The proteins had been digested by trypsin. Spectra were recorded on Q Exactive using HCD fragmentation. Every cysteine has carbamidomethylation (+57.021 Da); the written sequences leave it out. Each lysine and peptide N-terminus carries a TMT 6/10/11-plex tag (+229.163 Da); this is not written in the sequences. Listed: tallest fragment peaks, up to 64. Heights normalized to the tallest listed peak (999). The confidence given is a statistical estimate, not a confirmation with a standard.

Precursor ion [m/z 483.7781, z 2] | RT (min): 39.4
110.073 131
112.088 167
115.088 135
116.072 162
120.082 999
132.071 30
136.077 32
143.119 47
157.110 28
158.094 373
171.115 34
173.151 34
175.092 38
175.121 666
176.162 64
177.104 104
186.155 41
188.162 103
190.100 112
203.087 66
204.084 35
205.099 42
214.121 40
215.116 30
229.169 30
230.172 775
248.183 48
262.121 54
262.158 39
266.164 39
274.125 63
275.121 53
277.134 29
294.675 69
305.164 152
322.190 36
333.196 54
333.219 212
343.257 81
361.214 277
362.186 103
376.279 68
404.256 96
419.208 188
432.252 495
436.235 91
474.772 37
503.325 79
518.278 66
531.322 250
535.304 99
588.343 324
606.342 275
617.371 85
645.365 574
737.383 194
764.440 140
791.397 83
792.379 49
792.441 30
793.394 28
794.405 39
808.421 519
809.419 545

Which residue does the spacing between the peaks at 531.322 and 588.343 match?
They sit 57.021 apart, and that matches glycine (G) (residue mass 57.021).

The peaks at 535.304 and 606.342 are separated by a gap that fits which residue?
Subtraction gives 71.038, which matches the residue mass of alanine (A) (71.037).

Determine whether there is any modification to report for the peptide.
None to report.

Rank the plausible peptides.
#1 MAVGGFR [almost certain, 99%]

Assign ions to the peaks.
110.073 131 unknown
112.088 167 imm R-NH3
115.088 135 unknown
116.072 162 unknown
120.082 999 imm F
132.071 30 unknown
136.077 32 unknown
143.119 47 int(AV-CO)
157.110 28 y1-H2O
158.094 373 y1-NH3
171.115 34 int(AV)
173.151 34 unknown
175.092 38 unknown
175.121 666 y1
176.162 64 unknown
177.104 104 int(GF-CO)
186.155 41 unknown
188.162 103 unknown
190.100 112 unknown
203.087 66 unknown
204.084 35 unknown
205.099 42 int(GF)
214.121 40 int(VGG)
215.116 30 unknown
229.169 30 unknown
230.172 775 whole tag
248.183 48 unknown
262.121 54 int(GGF)
262.158 39 unknown
266.164 39 unknown
274.125 63 unknown
275.121 53 unknown
277.134 29 unknown
294.675 69 unknown
305.164 152 y2-NH3
322.190 36 y2
333.196 54 unknown
333.219 212 a1
343.257 81 unknown
361.214 277 b1
362.186 103 y3-NH3
376.279 68 unknown
404.256 96 a2
419.208 188 y4-NH3
432.252 495 b2
436.235 91 y4
474.772 37 precursor-H2O^2
503.325 79 a3
518.278 66 y5-NH3
531.322 250 b3
535.304 99 y5
588.343 324 b4
606.342 275 y6
617.371 85 a5
645.365 574 b5
737.383 194 unknown
764.440 140 a6
791.397 83 unknown
792.379 49 unknown
792.441 30 b6
793.394 28 unknown
794.405 39 unknown
808.421 519 unknown
809.419 545 unknown

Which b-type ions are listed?
b1, b2, b3, b4, b5 and b6.

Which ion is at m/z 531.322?
What appears at m/z 531.322 is b3, namely the first 3 residues (MAV), charge 1+.